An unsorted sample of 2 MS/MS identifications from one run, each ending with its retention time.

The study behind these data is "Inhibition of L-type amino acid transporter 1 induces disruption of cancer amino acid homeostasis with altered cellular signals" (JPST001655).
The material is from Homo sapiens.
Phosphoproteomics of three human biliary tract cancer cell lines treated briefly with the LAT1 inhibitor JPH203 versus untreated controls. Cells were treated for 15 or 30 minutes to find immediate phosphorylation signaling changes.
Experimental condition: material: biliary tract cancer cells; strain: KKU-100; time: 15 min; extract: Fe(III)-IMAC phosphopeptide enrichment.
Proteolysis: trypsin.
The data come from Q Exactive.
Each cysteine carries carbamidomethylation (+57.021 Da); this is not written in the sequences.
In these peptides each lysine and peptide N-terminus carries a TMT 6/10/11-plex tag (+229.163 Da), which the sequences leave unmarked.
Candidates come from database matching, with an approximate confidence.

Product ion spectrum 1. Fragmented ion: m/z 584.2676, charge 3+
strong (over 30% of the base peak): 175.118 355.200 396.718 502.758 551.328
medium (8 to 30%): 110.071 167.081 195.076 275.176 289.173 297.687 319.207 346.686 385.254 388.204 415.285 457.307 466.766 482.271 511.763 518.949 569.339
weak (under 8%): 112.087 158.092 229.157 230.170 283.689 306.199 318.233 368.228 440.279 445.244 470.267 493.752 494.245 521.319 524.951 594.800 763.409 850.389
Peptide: ARHDT(ph)PDPS(ph)PLR (confidence 99%)
Peak assignments:
175.118: y1 +R
385.254: y3 +PL
457.307: b2 +AR
229.157: b2^2
297.687: b3^2 +H
355.200: b4^2 +D
158.092: y1-NH3
368.228: y3-NH3
551.328: y5-H3PO4
763.409: y7-H3PO4
440.279: b2-NH3
289.173: b3-NH3^2
346.686: b4-NH3^2
396.718: b5-H3PO4^2
445.244: b6-H3PO4^2
502.758: b7-H3PO4^2
110.071: Imm-H
112.087: Imm-R-NH3
230.170: whole tag
Recorded at 38.9 min

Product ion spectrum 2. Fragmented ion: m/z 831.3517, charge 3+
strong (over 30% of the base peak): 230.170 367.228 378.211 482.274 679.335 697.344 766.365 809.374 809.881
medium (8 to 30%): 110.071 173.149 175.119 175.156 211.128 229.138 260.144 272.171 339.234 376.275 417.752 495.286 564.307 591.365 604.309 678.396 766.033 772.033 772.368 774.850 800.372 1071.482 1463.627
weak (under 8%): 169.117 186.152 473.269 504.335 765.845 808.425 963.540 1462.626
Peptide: HQS(ph)DPS(ph)EDEDERSSQK (confidence 99%)
Peak assignments:
376.275: y1 +K
504.335: y2 +Q
591.365: y3 +S
678.396: y4 +S
417.752: y5^2 +R
963.540: y6 +E
482.274: y6^2
604.309: y8^2 +ED
367.228: b1 +H
495.286: b2 +Q
473.269: y6-H2O^2
809.374: y12-H3PO4^2
564.307: b3-H3PO4
679.335: b4-H3PO4
339.234: a1
110.071: Imm-H
230.170: whole tag
809.881: y12-H3PO4^2 13C
Recorded at 34.9 min